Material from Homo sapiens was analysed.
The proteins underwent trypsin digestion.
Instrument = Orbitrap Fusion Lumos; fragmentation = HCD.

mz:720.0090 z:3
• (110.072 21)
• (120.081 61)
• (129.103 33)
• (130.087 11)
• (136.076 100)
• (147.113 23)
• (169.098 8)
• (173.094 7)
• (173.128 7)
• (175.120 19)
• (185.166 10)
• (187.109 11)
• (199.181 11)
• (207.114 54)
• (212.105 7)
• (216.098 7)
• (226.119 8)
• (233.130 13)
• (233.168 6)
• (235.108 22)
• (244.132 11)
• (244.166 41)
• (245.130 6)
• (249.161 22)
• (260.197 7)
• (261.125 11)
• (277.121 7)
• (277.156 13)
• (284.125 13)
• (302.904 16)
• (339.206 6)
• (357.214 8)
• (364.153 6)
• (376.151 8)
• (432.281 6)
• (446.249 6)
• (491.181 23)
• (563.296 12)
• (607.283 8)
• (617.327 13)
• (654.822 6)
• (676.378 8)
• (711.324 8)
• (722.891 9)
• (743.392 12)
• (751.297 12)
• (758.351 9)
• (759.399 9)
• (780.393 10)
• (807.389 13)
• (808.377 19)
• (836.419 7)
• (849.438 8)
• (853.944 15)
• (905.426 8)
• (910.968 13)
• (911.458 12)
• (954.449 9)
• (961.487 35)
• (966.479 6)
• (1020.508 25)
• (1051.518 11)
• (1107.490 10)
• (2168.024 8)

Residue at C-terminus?
Residue: lysine (K).

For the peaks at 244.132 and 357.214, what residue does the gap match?
The separation is 113.082, consistent with leucine or isoleucine (L/I) at residue mass 113.084.

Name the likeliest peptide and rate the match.
DKLPYPYDDPFSLM[+15.9949]TDPK
Reliability: 99%

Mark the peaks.
immonium F 120.081
y1-H2O 129.103
y1-NH3 130.087
immonium Y 136.076
y1 147.113
b2-H2O 226.119
b2 244.132
y2 244.166
b3-H2O 339.206
b3 357.214
int PYD 376.151
int PYDD 491.181
y5 607.283
b5 617.327
b12-NH3^2 711.324
y7-CH4SO 743.392
int PYPYDD 751.297
y7 807.389
y8 954.449
y9 1051.518
b9 1107.490

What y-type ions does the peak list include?
y1, y2, y5, y7, y8 and y9.